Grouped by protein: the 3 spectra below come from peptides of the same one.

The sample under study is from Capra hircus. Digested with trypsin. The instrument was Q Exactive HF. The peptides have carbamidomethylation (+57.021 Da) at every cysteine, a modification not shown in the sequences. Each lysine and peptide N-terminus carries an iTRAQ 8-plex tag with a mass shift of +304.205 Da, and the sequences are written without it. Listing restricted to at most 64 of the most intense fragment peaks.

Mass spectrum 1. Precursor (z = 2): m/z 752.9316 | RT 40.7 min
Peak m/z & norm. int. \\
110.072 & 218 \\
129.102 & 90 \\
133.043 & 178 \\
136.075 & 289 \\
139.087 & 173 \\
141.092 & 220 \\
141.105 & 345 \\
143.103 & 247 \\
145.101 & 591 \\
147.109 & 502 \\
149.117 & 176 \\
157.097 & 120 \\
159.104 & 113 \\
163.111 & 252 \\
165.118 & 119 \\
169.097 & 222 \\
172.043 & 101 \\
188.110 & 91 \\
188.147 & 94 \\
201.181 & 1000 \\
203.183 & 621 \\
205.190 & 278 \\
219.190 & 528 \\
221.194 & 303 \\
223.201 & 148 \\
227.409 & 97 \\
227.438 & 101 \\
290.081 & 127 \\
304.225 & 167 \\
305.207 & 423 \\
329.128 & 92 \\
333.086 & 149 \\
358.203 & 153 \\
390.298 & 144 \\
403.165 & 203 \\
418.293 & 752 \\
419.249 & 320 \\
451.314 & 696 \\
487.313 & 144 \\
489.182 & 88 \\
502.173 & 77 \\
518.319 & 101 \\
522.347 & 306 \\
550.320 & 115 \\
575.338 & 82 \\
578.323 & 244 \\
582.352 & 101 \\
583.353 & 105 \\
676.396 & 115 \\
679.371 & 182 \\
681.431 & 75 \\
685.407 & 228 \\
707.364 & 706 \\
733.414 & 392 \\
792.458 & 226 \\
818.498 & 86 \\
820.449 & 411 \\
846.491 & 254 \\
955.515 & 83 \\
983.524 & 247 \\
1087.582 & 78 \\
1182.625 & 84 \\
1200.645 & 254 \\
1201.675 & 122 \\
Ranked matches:
1) ICELYAK (98%)
Peak annotations:
y(1) 451.314
y(2) 522.347
y(3) 685.407
y(6) 1087.582
b(1) 418.293
b(2) 578.323
b(3) 707.364
b(4) 820.449
a(1) 390.298
a(2) 550.320
a(3) 679.371
a(4) 792.458
imm C(cam) 133.043
imm Y 136.075

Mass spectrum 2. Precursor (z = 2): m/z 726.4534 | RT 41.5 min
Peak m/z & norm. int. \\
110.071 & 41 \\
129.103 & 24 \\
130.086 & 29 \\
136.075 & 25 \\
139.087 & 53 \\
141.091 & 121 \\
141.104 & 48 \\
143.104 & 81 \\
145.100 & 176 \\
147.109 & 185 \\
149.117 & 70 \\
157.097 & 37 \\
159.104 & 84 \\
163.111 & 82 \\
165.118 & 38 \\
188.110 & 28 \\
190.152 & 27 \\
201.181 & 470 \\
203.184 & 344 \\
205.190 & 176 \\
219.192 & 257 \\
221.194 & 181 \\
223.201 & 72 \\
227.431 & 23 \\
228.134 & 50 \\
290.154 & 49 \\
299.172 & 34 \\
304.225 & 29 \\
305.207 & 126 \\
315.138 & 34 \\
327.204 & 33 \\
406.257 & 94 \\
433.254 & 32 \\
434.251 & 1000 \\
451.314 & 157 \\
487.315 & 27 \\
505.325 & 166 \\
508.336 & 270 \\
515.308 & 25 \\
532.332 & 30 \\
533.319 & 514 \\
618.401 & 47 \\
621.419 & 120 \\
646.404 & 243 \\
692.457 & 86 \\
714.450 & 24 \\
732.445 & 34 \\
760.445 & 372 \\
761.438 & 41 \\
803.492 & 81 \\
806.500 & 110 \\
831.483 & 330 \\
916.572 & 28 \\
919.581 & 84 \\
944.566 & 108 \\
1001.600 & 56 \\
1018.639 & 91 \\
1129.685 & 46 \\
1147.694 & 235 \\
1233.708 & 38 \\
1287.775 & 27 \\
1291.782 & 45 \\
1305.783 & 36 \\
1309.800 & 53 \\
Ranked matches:
1) EVLNALGK (99%)
Peak annotations:
y(1) 451.314
y(2) 508.336
y(3) 621.419
y(4) 692.457
y(5) 806.500
y(6) 919.581
y(7) 1018.639
b(1) 434.251
b(2) 533.319
b(3) 646.404
b(4) 760.445
b(5) 831.483
b(6) 944.566
b(2)-H2O 515.308
a(1) 406.257
a(2) 505.325
a(3) 618.401
a(5) 803.492
a(6) 916.572
LN internal 228.134

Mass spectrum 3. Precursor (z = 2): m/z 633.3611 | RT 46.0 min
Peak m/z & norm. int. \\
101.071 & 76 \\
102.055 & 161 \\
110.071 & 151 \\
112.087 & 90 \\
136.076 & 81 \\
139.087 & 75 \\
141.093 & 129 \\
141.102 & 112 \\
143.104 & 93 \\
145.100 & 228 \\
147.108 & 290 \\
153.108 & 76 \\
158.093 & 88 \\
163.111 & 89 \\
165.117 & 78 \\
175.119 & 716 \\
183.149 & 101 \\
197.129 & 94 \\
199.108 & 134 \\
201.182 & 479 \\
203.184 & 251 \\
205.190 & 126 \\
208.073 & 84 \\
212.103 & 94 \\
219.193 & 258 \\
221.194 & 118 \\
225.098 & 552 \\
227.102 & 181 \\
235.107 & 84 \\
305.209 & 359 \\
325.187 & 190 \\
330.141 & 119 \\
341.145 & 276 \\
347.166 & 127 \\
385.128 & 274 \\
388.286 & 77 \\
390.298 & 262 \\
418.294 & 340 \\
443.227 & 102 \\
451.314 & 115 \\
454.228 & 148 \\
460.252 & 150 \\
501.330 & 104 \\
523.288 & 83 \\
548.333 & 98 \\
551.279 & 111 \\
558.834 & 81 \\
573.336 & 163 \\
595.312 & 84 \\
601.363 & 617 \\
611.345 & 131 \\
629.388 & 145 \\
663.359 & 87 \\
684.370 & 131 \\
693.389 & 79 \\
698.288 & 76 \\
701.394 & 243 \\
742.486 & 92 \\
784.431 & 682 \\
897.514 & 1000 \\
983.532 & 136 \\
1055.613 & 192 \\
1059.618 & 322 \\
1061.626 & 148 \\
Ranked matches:
1) IM[Oxidation]QLLGDR (99%)
Peak annotations:
y(1) 175.119
y(3) 347.166
y(4) 460.252
y(5) 573.336
y(6) 701.394
b(1) 418.294
b(3) 693.389
y(1)-NH3 158.093
y(3)-NH3 330.141
y(4)-NH3 443.227
y(6)-NH3 684.370
y(7)-CH4SO 784.431
b(2)-CH4SO 501.330
b(3)-CH4SO 629.388
a(1) 390.298
precursor-CH4SO 2+ 601.363
imm Q 101.071
imm R-NH3 112.087

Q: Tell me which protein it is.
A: Amine oxidase (MAOA, A0A452EMC8).

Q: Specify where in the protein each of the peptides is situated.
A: IMQLLGDR (153-160), ICELYAK (278-284), EVLNALGK (363-370).

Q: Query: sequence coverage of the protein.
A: Together they cover 23 out of 432 residues (5%).